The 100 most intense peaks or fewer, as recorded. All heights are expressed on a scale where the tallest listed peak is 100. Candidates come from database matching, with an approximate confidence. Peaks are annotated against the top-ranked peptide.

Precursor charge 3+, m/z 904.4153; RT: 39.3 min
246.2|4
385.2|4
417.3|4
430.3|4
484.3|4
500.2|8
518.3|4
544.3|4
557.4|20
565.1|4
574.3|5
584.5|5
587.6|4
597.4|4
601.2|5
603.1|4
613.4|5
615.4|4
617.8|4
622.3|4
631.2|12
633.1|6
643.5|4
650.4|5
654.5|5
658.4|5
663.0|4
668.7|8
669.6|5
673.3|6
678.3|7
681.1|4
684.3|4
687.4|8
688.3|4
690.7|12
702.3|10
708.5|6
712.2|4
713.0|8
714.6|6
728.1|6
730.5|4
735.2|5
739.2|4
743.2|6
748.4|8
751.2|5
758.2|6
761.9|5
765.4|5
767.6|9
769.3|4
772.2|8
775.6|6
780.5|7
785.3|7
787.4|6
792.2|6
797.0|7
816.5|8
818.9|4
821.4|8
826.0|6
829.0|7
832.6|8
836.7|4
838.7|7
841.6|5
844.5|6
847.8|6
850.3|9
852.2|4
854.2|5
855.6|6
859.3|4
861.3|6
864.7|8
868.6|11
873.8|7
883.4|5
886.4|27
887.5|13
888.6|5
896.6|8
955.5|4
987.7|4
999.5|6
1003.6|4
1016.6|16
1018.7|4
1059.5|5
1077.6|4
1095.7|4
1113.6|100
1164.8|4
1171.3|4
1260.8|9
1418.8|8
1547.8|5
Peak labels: y(2) at 246.2; y(4) at 430.3; y(6) at 687.4; y(7) at 816.5; y(8) at 887.5; y(9) at 1016.6; y(10) at 1113.6; y(10)^2 at 557.4; y(11) at 1260.8; y(13) at 1418.8; y(14) at 1547.8; b(5) at 518.3; b(7) at 702.3; b(4)-H2O at 385.2; b(5)-H2O at 500.2; y(11)^2 or b(6) at 631.2; y(6)+i at 688.3; y(8)+i at 888.6
Sequence: ESDADLAVDTFEGTFPEAEQEALAR
P(correct): 99%
PTMs: none | Chemical formula: C116H175N29O46 | Matched intensity: 34% | Bond coverage: 12 of 24 | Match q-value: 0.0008 | Observed mass: 2710.224 Da | Stretches of unproven order: E1-D5, L6-A7, V8-F11, G13-T14, Q20-E21, A22-L23, A24-R25

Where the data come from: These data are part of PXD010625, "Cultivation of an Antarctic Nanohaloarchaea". Sample details: run type: fraction series; organism: Candidatus Nanohaloarchaeum antarcticus with Halorubrum lacusprofundi (enrichment co-culture); material: cells (whole cell protein extract); extract: SDS-PAGE gel slice, in-gel trypsin digest; fraction: gel slice 95-175 kDa. The proteins had been digested by trypsin. Note that the instrument was Orbitrap Fusion Lumos. Low-resolution MS/MS; allow 0.5 m/z on fragment masses.